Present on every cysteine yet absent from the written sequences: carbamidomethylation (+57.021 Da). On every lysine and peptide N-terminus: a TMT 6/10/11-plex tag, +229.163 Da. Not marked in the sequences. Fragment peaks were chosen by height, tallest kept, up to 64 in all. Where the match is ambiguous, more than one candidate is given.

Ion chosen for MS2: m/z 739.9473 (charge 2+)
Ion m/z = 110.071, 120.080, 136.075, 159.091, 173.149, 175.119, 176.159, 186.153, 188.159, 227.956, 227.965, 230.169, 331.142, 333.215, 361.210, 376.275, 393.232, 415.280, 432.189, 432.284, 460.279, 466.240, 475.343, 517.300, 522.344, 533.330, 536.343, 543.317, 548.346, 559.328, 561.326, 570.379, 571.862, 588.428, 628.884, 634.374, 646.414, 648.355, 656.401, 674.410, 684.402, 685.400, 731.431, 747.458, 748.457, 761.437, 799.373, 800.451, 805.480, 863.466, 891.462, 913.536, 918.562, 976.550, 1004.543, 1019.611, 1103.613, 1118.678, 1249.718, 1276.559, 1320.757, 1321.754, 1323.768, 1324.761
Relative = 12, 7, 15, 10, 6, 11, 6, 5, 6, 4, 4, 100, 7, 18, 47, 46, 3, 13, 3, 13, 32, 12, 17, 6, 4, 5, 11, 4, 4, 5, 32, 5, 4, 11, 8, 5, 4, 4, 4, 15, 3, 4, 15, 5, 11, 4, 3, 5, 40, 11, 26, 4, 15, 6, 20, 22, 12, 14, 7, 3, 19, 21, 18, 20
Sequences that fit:
  MVTLGCLVK, 99%
Mods: only the fixed ones | Elemental formula: C60[13C]8H121N13[15N]2O16S2 | Theoretical neutral mass: 1477.8766 Da | Mass error: +2.3 ppm | Cleavages seen: 8 of 8 | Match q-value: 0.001 | Neutral mass: 1477.880 Da | Termini: one end was not made by the enzyme
Fragment assignments:
230.17 → cleaved tag
331.14 → LGC internal
333.22 → a1+
361.21 → b1+
376.28 → y1+
432.19 → TLGC internal
432.28 → a2+
460.28 → b2+
475.34 → y2+
533.33 → a3+
543.32 → b3-H2O+
561.33 → b3+
588.43 → y3+
646.41 → a4+
656.40 → b4-H2O+
674.41 → b4+
731.43 → b5+
748.46 → y4+
805.48 → y5+
863.47 → a6+
891.46 → b6+
918.56 → y6+
976.55 → a7+
1004.54 → b7+
1019.61 → y7+
1103.61 → b8+
1118.68 → y8+

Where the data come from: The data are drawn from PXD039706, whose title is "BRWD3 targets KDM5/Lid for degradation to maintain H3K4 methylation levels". This one is from Drosophila melanogaster. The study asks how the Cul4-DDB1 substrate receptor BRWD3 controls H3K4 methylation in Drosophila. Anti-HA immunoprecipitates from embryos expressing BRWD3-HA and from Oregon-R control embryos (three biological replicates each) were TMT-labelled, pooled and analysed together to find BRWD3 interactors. Experimental condition: material: embryos; time: 18-24 h after egg laying; extract: anti-HA immunoprecipitation; mixed conditions: BRWD3-HA IP and Oregon-R control IP, 3 replicates each. Digestion protease: trypsin. Instrument = Orbitrap Fusion; fragmentation = HCD.